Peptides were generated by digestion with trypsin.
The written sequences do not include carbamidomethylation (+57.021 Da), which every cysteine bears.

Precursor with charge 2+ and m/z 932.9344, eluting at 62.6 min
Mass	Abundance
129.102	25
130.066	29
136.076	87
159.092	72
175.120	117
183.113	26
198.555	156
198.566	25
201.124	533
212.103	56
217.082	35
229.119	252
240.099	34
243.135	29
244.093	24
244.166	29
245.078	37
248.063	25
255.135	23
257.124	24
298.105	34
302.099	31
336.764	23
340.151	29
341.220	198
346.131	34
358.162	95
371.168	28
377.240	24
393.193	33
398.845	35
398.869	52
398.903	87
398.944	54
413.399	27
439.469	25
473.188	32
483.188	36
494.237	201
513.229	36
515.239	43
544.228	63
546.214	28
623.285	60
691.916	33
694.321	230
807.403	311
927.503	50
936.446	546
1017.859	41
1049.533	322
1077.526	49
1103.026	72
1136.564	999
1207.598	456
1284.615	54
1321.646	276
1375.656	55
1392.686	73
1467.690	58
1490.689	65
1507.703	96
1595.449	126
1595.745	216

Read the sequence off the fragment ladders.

A precursor at m/z 932.9344 with charge 2+ means a neutral mass of 1863.854 Da.

y series (read from the C-terminus; start 19.018, water plus a proton):
y1 175.120: +156.102 = R
y3 393.193: +218.073 = a mass that would fit A + M(+15.99), or M + S
y4 494.237: +101.044 = T
y5 623.285: +129.048 = E
y6 694.321: +71.036 = A
y7 807.403: +113.082 = L/I
y8 936.446: +129.043 = E
y9 1049.533: +113.087 = L/I
y10 1136.564: +87.031 = S
y11 1207.598: +71.034 = A
y12 1321.646: +114.048 = N
y13 1392.686: +71.040 = A
y14 1507.703: +115.017 = tentatively D
Subtracting the last y ion from MH+: 357.16 = residues left unassigned

b series, read from the N-terminus, beginning at a proton (1.007):
b2 229.119: +228.112 = a mass that would fit D + L/I, or E + V, or M + P
b3 358.162: +129.043 = E
b4 473.188: +115.026 = tentatively D
b5 544.228: +71.040 = A

What the steps support is [228.112]E[115.026]ANASLELAET[218.073]R; they leave the rest open. Any L could be I.

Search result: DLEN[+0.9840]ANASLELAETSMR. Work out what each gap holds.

228.112 Da is DL, whose residues add up to 228.111.
115.026 Da is N[+0.9840], whose residues add up to 115.027.
218.073 Da is SM, whose residues add up to 218.073.
Peptide mass: 1863.852 Da (calculated).

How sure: firm, 99%
Labelled peaks: 175.120 is y(1), 393.193 is y(3), 494.237 is y(4), 623.285 is y(5), 694.321 is y(6), 807.403 is y(7), 936.446 is y(8), 1049.533 is y(9), 1136.564 is y(10), 1207.598 is y(11), 1321.646 is y(12), 1392.686 is y(13), 1507.703 is y(14), 229.119 is b(2), 358.162 is b(3), 473.188 is b(4), 544.228 is b(5), 1375.656 is y(13)-NH3, 1490.689 is y(14)-NH3, 340.151 is b(3)-H2O, 201.124 is a(2), 217.082 is internal EN[+0.9840]-CO, 243.135 is internal LE, 245.078 is internal EN[+0.9840], 257.124 is internal ANA